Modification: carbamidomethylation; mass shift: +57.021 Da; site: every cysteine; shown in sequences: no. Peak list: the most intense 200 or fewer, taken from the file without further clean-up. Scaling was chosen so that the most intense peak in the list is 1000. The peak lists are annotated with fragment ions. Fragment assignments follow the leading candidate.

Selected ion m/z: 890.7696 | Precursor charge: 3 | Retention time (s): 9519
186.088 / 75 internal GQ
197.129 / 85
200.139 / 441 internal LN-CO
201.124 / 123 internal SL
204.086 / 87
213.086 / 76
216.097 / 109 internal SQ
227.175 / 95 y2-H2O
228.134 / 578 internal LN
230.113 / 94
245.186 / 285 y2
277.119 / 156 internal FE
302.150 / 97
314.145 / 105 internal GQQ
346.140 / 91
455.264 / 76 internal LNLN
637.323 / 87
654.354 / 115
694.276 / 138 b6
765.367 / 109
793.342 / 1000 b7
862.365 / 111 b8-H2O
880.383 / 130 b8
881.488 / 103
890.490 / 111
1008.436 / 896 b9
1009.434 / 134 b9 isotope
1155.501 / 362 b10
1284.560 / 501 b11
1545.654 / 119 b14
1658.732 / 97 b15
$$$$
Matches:
- DSGRDYVSQFESSSLGQQLNLNLL, high, 90%
Modifications: none | Elemental formula: C114H180N32O42 | Explained intensity: 84% | Bonds covered: 9 of 23 | Neutral mass: 2669.287 Da | Cleavage: one end was not made by the enzyme

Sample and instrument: Proteins were cut into peptides with trypsin. Spectrometer: Q Exactive Plus.